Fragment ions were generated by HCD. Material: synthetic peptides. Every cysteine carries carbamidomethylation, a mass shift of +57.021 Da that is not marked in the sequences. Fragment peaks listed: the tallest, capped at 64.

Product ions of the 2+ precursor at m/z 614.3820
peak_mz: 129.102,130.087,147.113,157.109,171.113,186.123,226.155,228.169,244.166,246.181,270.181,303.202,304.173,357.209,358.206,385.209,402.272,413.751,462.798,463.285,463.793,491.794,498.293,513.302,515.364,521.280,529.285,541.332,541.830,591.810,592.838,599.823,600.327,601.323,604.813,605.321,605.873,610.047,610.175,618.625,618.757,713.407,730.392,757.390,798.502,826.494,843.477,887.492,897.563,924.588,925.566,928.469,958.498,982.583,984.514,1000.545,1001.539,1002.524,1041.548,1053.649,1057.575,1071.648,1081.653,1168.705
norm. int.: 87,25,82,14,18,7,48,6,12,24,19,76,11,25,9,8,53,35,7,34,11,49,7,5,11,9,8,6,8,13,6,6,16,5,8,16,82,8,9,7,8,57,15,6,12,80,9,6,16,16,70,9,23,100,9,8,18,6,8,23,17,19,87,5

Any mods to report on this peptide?
Nope.

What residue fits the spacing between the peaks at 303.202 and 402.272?
The gap amounts to 99.070; the matching residue is valine (V) at residue mass 99.068.

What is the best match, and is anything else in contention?
RFPQALIVGVK - confident

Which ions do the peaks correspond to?
147.11 y1; 246.18 y2; 303.20 y3; 402.27 y4; 924.59 y9; 462.80 y9^2; 1071.65 y10; 529.29 b4; 600.33 b5; 713.41 b6; 357.21 b6^2; 826.49 b7; 413.75 b7^2; 925.57 b8; 463.29 b8^2; 982.58 b9; 491.79 b9^2; 1081.65 b10; 541.33 b10^2; 129.10 y1-18; 130.09 y1-17; 228.17 y2-18; 798.50 a7; 897.56 a8; 605.87 precursor-17^2; 270.18 internal IVG; 541.83 b10^2 13C

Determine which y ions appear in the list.
y1, y2, y3, y4, y9 and y10.

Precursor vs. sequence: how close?
By calculation the m/z is 614.3822, which means an error of -0.4 ppm.

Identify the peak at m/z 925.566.
mz=925.566; ion=b8; description=the first 8 residues (RFPQALIV), charge 1+